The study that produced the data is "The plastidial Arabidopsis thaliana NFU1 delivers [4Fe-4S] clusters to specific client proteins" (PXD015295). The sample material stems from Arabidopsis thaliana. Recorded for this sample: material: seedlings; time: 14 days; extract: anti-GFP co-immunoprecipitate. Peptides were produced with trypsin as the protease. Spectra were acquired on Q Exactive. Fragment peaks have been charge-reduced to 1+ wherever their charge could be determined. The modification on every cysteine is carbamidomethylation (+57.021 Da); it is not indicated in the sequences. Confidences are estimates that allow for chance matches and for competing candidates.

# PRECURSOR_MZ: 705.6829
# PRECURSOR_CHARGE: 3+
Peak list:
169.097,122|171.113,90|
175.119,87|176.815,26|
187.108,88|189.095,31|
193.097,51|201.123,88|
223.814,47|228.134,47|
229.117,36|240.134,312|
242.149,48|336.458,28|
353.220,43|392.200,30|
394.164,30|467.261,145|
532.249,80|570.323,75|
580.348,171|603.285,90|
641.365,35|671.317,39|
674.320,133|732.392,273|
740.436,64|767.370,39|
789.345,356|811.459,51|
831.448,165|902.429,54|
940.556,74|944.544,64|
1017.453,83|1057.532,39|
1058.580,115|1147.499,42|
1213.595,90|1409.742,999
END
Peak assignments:
175.119,y1
532.249,y4
603.285,y5
674.320,y6
789.345,y7
902.429,y8
1017.453,y9
570.323,b6
641.365,b7
740.436,b8
811.459,b9
1213.595,b13
228.134,GVA internal
242.149,AVA internal
Top hit: DKGVAVAVASAEDIDAANNER, probability 0.99
PTMs: none | Calculated monoisotopic mass: 2114.0240 Da | Precursor mass error: +1.4 ppm | Intensity explained: 29% | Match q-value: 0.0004 | Precursor neutral mass: 2114.027 Da | Order not shown by the fragments: D1-V6, S10-E12, N18-E20